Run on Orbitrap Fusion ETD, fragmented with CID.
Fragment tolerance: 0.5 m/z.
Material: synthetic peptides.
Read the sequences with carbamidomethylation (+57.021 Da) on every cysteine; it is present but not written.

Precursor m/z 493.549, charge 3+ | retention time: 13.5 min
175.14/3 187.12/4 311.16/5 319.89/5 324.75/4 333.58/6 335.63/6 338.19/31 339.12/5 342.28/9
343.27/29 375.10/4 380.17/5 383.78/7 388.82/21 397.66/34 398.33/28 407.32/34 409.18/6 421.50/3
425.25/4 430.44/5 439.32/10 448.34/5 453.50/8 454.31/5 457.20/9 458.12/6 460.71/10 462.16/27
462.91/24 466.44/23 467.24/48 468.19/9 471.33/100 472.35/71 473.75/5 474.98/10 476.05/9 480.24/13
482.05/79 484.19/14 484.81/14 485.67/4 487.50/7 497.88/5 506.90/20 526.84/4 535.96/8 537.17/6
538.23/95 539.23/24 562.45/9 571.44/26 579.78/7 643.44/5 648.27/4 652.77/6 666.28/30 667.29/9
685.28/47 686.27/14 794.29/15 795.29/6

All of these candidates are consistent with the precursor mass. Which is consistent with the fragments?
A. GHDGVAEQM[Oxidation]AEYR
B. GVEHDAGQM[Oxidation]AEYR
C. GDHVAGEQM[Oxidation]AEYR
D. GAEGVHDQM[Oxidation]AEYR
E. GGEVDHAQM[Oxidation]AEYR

Option C: GDHVAGEQM[Oxidation]AEYR. Counting the matched b and y ions gives 17 for A, 15 for B, 19 for C, 15 for D and 16 for E.

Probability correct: 99%
Identified fragments: 175.14 [y1]; 338.19 [y2]; 343.27 [y5²⁺]; 388.82 [b8-H2O²⁺]; 397.66 [b8²⁺]; 407.32 [y6²⁺]; 409.18 [b4]; 462.16 [b5-H2O or b9-H2O²⁺]; 467.24 [y3]; 468.19 [y3 isotope]; 471.33 [b9²⁺]; 480.24 [b5]; 506.90 [b10²⁺]; 535.96 [y9²⁺]; 538.23 [y4]; 539.23 [y4 isotope]; 562.45 [b11-H2O²⁺]; 571.44 [b11²⁺]; 648.27 [b7-H2O]; 652.77 [b12²⁺]; 666.28 [b7]; 685.28 [y5]; 686.27 [y5 isotope]; 794.29 [b8]; 795.29 [b8 isotope]